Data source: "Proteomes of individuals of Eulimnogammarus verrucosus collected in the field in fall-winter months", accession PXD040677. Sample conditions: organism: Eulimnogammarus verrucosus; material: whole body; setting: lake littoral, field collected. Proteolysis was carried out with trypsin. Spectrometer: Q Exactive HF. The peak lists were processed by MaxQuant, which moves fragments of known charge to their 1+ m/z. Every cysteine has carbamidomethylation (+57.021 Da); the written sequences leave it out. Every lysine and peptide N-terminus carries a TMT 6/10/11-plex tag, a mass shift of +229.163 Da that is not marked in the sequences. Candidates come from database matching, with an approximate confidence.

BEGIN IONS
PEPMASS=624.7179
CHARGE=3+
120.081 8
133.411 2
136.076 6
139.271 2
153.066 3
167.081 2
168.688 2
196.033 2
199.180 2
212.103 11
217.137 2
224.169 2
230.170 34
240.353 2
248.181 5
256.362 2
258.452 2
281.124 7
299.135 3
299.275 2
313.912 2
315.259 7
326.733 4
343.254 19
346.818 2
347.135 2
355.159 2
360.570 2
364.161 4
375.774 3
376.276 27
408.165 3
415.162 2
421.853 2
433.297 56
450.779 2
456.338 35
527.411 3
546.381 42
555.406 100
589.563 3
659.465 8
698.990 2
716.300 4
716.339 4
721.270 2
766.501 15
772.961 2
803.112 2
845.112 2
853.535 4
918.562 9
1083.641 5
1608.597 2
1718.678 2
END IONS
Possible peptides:
#1 ILVPNSTAGMIIGK (secure, 99%)
Chemical formula: C79[13C]8H152N18[15N]2O22S | Theoretical neutral mass: 1871.1320 Da | Precursor neutral mass: 1871.132 Da | Order taken from the database: P4-N5, A8-M10
Matched peaks: y1 +K at 376.276, y2 +G at 433.297, y3 +I at 546.381, y4 +I at 659.465, y7 +AGM at 918.562, b1 +I at 343.254, b2 +L at 456.338, b3 +V at 555.406, b5 +PN at 766.501, b6 +S at 853.535, a1 at 315.259, a3 at 527.411, internal PN at 212.103, internal PNS-H2O at 281.124, internal PNS at 299.135, tag ion at 230.170